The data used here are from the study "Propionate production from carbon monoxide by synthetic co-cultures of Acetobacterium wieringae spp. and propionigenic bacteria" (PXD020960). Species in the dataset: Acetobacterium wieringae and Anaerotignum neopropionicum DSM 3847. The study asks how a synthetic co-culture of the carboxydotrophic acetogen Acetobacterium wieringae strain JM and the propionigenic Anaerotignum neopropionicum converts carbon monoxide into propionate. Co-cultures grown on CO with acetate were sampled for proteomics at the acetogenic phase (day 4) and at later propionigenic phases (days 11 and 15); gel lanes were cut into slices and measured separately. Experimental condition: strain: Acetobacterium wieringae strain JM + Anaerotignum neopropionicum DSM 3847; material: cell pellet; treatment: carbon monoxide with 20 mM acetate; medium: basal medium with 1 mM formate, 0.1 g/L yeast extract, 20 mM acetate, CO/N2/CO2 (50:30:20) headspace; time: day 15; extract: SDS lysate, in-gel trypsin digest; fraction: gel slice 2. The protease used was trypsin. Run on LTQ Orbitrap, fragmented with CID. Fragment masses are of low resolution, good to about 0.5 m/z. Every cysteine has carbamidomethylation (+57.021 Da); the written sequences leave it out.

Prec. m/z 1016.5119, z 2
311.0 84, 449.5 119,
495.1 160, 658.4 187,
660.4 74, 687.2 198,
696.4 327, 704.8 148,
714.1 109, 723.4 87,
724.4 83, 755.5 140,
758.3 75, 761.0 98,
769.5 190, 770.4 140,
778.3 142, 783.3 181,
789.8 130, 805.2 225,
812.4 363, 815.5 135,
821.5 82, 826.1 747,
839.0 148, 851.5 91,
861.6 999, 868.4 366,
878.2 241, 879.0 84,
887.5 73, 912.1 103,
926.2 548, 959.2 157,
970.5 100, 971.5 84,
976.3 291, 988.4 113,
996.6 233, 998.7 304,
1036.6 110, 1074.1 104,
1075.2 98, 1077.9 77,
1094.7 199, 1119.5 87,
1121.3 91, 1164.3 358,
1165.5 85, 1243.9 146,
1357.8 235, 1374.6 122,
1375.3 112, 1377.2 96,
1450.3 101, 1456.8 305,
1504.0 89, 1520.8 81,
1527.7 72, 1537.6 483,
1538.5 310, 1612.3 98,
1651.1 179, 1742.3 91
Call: CVGVCPIHLQPLYIAEY (0.99)
Mods: only the fixed ones | Elemental formula: C93H142N22O25S2 | Precursor mass error: +6.6 ppm | Explained intensity: 48% | Source protein: Ion-translocating oxidoreductase complex subunit C (rnfC_2, A0A1F2PI88) | Position in protein: 375-391 | Species: Acetobacterium wieringae | Precursor neutral mass: 2031.009 Da
Annotated peaks:
m/z 311.0: y2
m/z 495.1: y4
m/z 658.4: y5
m/z 758.3: a7
m/z 826.1: b14(2+)
m/z 861.6: b15(2+)
m/z 868.4: y7
m/z 926.2: b16(2+)
m/z 996.6: y8
m/z 1036.6: b9
m/z 1164.3: b10
m/z 1165.5: b10 13C
m/z 1357.8: b12-17
m/z 1374.6: b12
m/z 1456.8: y12
m/z 1520.8: b13-17
m/z 1537.6: b13
m/z 1538.5: b13 13C
m/z 1651.1: b14